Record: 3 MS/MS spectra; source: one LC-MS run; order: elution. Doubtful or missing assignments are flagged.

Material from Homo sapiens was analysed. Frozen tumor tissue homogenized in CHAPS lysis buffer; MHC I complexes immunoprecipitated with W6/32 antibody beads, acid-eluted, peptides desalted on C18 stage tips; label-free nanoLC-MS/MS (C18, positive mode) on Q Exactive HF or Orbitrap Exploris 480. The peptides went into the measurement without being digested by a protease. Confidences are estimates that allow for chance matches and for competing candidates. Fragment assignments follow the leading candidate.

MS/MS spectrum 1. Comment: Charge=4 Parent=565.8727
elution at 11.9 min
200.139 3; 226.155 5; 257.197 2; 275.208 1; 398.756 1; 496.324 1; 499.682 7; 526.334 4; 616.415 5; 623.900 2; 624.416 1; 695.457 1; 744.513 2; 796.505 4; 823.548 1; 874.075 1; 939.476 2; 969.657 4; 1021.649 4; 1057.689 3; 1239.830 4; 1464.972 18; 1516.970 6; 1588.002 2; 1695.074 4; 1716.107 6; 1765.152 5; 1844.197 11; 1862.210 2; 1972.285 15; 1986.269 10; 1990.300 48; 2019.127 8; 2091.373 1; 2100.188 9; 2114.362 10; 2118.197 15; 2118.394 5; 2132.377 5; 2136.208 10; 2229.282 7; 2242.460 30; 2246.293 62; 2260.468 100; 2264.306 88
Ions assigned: 275.208 is y2 +KK, 616.415 is y6, 744.513 is y7 +K, 969.657 is y9 +KP, 1239.830 is y12 +KAA, 1464.972 is y14 +KP, 1765.152 is y17 +KTA, 1862.210 is y18 +P, 1990.300 is y19 +K, 2132.377 is y21 +AA, 200.139 is b2 +KA, 496.324 is b5 +AKP, 624.416 is b6 +K, 796.505 is b8 +TA, 398.756 is b8++, 1021.649 is b10 +KP, 1516.970 is b15, 1844.197 is b18 +KKA, 1986.269 is b20 +AA, 2114.362 is b21 +K, 1057.689 is b21++, 257.197 is y2-H2O, 874.075 is y17-H2O++, 1972.285 is y19-H2O, 2260.468 is precursor, 526.334 is int(PKTAK)
Suggested sequence: KAAKPKTAKPKAAKPKKAAAKK [0.65]; or AAKPKTAKPKAAKPKKAAAKKK [0.30]
More than one peptide fits the precursor and some of the fragments.

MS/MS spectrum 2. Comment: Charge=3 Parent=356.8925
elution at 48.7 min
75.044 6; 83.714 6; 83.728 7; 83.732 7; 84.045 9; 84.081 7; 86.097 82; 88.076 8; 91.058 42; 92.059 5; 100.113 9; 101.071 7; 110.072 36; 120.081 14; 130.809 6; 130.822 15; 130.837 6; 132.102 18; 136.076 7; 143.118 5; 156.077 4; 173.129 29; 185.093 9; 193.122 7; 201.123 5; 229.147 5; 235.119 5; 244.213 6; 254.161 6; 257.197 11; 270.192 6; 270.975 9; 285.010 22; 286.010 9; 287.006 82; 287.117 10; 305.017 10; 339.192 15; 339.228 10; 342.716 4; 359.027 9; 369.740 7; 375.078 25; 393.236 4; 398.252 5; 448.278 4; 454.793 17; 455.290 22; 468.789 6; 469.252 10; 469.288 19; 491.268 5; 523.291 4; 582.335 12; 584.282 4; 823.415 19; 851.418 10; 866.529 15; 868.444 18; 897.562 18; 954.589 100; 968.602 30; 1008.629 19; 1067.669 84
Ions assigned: 132.102 is y1 +L, 270.192 is b2 +RI, 398.252 is b3 +Q, 469.288 is b4 +A, 369.740 is b6++ +LR, 866.529 is b7 +Q, 84.045 is Imm-Q-NH3, 86.097 is Imm-L/I, 101.071 is Imm-Q
Suggested sequence: RIQALRQAL [0.75]; or RLQQRLAAL [0.20]
More than one peptide fits the precursor and some of the fragments.

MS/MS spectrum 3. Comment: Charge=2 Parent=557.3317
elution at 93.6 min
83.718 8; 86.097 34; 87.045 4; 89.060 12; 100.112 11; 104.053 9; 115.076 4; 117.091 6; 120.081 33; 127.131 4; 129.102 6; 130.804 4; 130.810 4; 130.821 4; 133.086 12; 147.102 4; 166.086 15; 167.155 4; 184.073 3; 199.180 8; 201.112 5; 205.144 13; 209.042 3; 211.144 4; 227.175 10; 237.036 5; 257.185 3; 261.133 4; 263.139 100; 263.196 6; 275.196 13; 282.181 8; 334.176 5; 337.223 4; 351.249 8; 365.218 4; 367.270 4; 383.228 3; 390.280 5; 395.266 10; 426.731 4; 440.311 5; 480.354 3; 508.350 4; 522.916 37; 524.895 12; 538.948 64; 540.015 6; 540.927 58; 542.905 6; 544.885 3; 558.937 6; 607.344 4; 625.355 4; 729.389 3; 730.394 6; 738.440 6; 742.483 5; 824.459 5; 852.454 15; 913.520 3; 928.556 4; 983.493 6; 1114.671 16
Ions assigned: no ion series assigned
Suggested sequence: unknown